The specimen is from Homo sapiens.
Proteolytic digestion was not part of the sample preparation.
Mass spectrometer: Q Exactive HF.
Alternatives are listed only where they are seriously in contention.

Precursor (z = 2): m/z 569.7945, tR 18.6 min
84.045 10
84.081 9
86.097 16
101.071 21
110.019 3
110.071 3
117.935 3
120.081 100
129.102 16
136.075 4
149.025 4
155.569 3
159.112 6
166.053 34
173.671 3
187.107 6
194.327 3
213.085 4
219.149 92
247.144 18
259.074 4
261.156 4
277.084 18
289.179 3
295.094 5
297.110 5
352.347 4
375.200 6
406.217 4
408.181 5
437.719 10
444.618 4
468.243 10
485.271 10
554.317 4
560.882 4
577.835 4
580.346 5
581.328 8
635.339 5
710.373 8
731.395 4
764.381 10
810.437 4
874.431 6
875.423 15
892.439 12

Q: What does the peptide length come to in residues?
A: 9 amino acid residues.

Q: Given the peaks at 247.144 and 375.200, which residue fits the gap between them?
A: Observed difference: 128.056. Matching residue: glutamine (Q). Residue mass: 128.059.

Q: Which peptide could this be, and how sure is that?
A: FVQEKVLEM[Oxidation], 0.99

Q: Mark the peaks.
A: Imm-E-H2O 84.05, Imm-K-NH3 84.08, Imm-L/I 86.10, Imm-Q 101.07, Imm-F 120.08, y1+ 166.05, a2+ 219.15, b2+ 247.14, y2-H2O+ 277.08, y2+ 295.09, b3+ 375.20, y3+ 408.18, y7-H2O++ 437.72, int. VQEK 485.27, y5+ 635.34, y6+ 764.38, y7-H2O+ 874.43, y7-NH3+ 875.42, y7+ 892.44

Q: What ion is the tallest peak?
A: mz=120.081; ion=Imm-F; description=the immonium ion of phenylalanine

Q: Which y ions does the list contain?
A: y1, y2, y3, y5, y6 and y7.

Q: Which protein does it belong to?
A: Ras-interacting protein 1 (RASIP1, Q5U651), residues 659 to 667.